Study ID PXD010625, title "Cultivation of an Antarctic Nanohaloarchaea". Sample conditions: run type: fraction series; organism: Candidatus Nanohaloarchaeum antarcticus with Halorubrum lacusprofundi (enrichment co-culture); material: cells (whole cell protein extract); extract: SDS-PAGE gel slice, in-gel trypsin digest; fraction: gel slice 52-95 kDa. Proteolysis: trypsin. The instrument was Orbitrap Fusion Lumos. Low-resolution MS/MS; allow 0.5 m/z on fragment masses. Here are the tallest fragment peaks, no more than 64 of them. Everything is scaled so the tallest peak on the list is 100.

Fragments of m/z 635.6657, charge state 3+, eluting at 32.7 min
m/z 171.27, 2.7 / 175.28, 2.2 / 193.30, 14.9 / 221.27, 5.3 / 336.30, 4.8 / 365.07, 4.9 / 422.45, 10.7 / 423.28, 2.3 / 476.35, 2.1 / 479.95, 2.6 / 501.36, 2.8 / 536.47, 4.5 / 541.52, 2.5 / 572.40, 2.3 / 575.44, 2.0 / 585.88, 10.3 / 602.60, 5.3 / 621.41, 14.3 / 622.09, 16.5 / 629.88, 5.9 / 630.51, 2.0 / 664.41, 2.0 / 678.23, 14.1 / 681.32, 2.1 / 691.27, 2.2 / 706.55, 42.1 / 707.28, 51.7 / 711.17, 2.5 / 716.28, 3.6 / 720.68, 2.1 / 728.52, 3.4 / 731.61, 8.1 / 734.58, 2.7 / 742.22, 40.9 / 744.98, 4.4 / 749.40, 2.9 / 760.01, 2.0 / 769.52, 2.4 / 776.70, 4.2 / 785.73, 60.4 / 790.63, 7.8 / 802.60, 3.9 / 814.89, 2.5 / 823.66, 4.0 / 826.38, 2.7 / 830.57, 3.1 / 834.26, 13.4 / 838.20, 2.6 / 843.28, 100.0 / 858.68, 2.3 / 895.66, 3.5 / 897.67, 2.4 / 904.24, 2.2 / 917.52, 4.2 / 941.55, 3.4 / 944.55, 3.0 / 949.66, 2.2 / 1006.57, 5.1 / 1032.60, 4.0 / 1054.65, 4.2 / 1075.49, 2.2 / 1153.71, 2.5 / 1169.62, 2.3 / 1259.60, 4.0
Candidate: GYDSAGLAVLDDRGVIQR (confidence 0.99)
PTMs: none; Elemental formula: C81H133N25O28; Error: +0.0 ppm; Bond coverage: 12 of 17
Ions assigned:
* 175.28 = y1
* 193.30 = a2
* 221.27 = b2
* 336.30 = b3
* 422.45 = y7++
* 536.47 = y9++
* 572.40 = y5
* 585.88 = y10++
* 621.41 = y11++
* 664.41 = b7
* 678.23 = y12++
* 706.55 = y13++
* 707.28 = a8
* 728.52 = y6
* 742.22 = y14++
* 785.73 = y15++
* 834.26 = b9 or y16-H2O++
* 843.28 = y16++ or y7
* 941.55 = y8-NH3